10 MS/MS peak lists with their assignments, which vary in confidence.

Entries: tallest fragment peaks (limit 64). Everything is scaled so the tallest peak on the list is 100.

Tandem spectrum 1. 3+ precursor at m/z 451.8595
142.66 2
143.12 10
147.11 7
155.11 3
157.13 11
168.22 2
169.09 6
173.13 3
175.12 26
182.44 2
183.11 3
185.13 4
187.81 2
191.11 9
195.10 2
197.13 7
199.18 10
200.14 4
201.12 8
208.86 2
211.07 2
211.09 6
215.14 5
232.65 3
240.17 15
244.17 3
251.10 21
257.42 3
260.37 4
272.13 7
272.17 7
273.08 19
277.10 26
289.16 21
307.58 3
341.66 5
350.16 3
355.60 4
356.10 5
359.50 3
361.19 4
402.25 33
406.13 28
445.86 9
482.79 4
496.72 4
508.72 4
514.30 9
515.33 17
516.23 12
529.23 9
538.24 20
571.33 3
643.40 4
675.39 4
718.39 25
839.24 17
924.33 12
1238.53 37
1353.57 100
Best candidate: DYTYEELLNR, carrying a calcium ion in place of two protons (+37.947 Da) at an undetermined site (very likely, 90%)
What each peak is: 1353.57 [precursor]; 1238.53 [y9]; 402.25 [y3]; 175.12 [y1]; 251.10 [a2]; 289.16 [y2]; 538.24 [y8^2]; 515.33 [y4]; 839.24 [b6]; 529.23 [y8-H2O^2]; 445.86 [precursor-H2O^3]; 272.13 [y2-NH3]; 341.66 [y5^2]

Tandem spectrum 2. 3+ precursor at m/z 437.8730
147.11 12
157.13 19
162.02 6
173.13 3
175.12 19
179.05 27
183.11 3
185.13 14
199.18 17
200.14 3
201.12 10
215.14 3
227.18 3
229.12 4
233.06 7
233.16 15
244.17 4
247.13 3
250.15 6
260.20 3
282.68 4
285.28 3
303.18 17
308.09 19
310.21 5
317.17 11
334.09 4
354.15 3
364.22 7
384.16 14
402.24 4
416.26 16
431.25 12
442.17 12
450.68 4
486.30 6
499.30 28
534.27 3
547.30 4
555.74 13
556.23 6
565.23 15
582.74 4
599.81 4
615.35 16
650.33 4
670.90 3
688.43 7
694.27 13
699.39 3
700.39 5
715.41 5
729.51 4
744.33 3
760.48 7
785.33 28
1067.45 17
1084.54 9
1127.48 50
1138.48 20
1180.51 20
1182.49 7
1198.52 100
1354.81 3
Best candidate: LANIDEAMLQR and a calcium ion in place of two protons (+37.947 Da), position not fixed by the fragments (very likely, 90%)
What each peak is: 1198.52 [y10]; 1127.48 [y9]; 785.33 [y6]; 1180.51 [y10-H2O]; 157.13 [a2]; 175.12 [y1]; 303.18 [y2]; 416.26 [y3]; 384.16 [y6-H2O^2]; 185.13 [b2]; 555.74 [y9-NH3^2]; 694.27 [b6]; 442.17 [y7-NH3^2]; 201.12 [internal ID-CO]; 450.68 [y7^2]; 547.30 [y4]; 229.12 [internal ID]

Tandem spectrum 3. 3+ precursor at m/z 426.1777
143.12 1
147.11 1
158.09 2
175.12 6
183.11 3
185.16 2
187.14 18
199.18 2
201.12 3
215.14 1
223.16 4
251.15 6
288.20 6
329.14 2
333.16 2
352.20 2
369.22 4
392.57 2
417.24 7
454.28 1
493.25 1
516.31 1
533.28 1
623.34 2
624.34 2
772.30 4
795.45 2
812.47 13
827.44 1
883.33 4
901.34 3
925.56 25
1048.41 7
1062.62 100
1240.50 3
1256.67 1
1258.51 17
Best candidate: EVFEDAMEIR plus a calcium ion in place of two protons (+37.947 Da), site not determined (toss-up, 40%); something unlisted (toss-up, 60%)
What each peak is: 1048.41 [y8]; 288.20 [y2]; 175.12 [y1]; 883.33 [y7-H2O]; 772.30 [y6]; 901.34 [y7]; 201.12 [a2]; 158.09 [y1-NH3]; 329.14 [y5^2]

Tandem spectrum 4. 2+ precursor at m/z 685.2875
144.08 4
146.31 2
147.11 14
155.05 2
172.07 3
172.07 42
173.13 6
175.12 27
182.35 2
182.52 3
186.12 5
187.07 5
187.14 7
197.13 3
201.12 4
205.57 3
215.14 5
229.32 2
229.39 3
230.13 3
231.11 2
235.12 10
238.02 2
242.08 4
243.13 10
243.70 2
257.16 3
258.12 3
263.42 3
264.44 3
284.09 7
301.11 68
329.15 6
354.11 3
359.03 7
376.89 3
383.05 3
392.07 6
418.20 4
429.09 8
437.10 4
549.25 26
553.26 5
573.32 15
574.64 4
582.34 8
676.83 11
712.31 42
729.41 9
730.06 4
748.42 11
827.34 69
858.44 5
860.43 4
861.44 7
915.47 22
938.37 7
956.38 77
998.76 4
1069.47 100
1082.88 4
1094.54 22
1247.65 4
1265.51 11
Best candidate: NGELEDYMNER (near certain, 99%)
What each peak is: 1069.47 [y8]; 956.38 [y7]; 827.34 [y6]; 301.11 [b3]; 172.07 [b2]; 712.31 [y5]; 175.12 [y1]; 549.25 [y4]; 243.13 [internal EL]; 284.09 [b3-NH3]; 938.37 [y7-H2O]; 187.07 [internal GE]; 215.14 [internal EL-CO]; 418.20 [y3]; 144.08 [a2]; 155.05 [b2-NH3]

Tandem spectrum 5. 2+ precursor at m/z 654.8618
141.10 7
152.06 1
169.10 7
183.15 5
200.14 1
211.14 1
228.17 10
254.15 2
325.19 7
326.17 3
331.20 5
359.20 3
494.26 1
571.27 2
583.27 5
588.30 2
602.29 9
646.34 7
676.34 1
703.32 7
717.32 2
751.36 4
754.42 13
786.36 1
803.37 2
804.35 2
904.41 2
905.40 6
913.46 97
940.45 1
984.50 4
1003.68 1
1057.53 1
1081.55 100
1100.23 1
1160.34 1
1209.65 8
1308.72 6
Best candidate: VKPAPIDQEPSK (near certain, 99%)
What each peak is: 1081.55 [y10]; 913.46 [y8]; 228.17 [b2]; 1209.65 [y11]; 169.10 [internal PA]; 703.32 [y6]; 141.10 [internal PA-CO]; 646.34 [precursor-NH3^2]; 1308.72 [precursor]; 583.27 [internal PIDQE]; 331.20 [y3]; 984.50 [y9]; 326.17 [internal PID]; 588.30 [y5]; 571.27 [y5-NH3]; 211.14 [b2-NH3]; 494.26 [internal PAPID]

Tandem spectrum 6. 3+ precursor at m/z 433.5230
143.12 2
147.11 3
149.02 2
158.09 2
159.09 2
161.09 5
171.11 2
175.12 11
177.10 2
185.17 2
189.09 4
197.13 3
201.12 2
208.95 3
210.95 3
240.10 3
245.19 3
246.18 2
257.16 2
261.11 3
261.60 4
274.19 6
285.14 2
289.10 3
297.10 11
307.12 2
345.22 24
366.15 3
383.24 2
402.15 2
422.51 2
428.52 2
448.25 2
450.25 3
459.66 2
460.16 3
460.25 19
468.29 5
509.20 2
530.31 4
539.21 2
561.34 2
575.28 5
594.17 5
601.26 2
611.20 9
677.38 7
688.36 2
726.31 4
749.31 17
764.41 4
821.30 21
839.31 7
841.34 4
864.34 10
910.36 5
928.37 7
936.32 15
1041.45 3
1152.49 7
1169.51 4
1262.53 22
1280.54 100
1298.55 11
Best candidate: EQISDIDDAVR plus a calcium ion in place of two protons (+37.947 Da), site not determined (very likely, 90%)
What each peak is: 345.22 [y3]; 821.30 [b7-H2O]; 460.25 [y4]; 936.32 [b8-H2O]; 1298.55 [precursor]; 175.12 [y1]; 611.20 [b5]; 839.31 [b7]; 928.37 [y8]; 1152.49 [y10-NH3]; 274.19 [y2]; 594.17 [b5-NH3]; 575.28 [y5]; 910.36 [y8-H2O]; 1169.51 [y10]; 841.34 [y7]; 1041.45 [y9]; 240.10 [b2-H2O]; 257.16 [y2-NH3]; 688.36 [y6]; 158.09 [y1-NH3]

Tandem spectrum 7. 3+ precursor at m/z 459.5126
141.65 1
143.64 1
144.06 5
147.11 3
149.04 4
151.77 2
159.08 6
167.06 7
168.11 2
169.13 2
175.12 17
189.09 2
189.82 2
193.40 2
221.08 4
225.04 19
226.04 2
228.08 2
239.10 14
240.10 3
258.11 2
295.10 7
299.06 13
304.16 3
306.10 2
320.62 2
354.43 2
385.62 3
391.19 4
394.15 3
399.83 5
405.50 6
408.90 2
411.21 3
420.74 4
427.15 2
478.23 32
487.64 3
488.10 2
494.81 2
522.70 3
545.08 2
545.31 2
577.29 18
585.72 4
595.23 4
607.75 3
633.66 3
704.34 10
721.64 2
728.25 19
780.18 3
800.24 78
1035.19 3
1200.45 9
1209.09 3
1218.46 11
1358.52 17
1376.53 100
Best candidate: SASSGAEGDVSSER + a calcium ion in place of two protons (+37.947 Da) (site open) (very likely, 90%)
What each peak is: 1376.53 [precursor]; 800.24 [b9]; 478.23 [y4]; 577.29 [y5]; 175.12 [y1]; 1218.46 [y12]; 1200.45 [y12-H2O]; 159.08 [b2]; 391.19 [y3]; 522.70 [y10^2]; 394.15 [y7^2]; 304.16 [y2]; 258.11 [internal GAE]

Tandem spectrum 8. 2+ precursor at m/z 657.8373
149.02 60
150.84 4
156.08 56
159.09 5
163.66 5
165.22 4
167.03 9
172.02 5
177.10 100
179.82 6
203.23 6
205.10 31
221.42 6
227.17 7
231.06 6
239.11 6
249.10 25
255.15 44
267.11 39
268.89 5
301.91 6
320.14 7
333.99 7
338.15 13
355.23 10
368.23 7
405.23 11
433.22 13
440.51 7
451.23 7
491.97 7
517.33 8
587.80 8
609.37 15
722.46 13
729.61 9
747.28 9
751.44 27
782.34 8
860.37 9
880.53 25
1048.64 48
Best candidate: GFDDGTLLQIVH (near certain, 99%)
What each peak is: 177.10 [a2]; 156.08 [y1]; 255.15 [y2]; 205.10 [b2]; 880.53 [y8]; 609.37 [y5]; 722.46 [y6]; 355.23 [internal LLQ]; 368.23 [y3]; 227.17 [internal LL]; 231.06 [internal DD]

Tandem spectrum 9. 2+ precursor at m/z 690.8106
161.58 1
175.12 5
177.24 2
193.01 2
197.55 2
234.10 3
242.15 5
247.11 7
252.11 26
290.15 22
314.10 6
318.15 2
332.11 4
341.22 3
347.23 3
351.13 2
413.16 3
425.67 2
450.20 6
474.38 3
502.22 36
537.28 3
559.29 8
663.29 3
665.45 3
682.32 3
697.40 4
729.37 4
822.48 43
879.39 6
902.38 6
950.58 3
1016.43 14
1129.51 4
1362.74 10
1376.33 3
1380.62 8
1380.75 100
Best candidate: GGHLNGDLDPDDR (near certain, 99%)
What each peak is: 502.22 [y4]; 252.11 [b3]; 290.15 [y2]; 1016.43 [y9]; 1380.62 [precursor]; 879.39 [b9]; 902.38 [y8]; 175.12 [y1]; 1129.51 [y10]; 234.10 [b3-H2O]

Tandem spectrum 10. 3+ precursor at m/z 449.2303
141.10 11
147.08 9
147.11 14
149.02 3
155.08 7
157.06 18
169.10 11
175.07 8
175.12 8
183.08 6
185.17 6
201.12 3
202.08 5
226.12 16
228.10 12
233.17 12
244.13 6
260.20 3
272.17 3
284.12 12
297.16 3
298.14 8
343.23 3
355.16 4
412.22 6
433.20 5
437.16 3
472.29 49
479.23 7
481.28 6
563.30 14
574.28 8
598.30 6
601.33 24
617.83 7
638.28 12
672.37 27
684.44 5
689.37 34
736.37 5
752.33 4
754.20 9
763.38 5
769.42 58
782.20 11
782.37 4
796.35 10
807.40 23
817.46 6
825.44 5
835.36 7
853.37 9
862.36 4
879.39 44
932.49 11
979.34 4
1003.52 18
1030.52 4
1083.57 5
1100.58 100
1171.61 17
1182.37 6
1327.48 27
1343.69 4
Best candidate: SSAPADKPLSNMK (near certain, 99%)
What each peak is: 1100.58 [y10]; 689.37 [y6]; 1003.52 [y9]; 157.06 [b2-H2O]; 1171.61 [y11]; 147.11 [y1]; 228.10 [b3-H2O]; 284.12 [internal PAD]; 932.49 [y8]; 147.08 [a2]; 175.07 [b2]; 479.23 [y4]; 412.22 [internal PADK]; 817.46 [y7]; 736.37 [b8-H2O]; 355.16 [internal APAD]

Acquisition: In terms of species, the sample is from Mus musculus. Digestion was done with trypsin. Instrument | Q Exactive HF. Charge deconvolution was applied to those fragments whose charge was readable.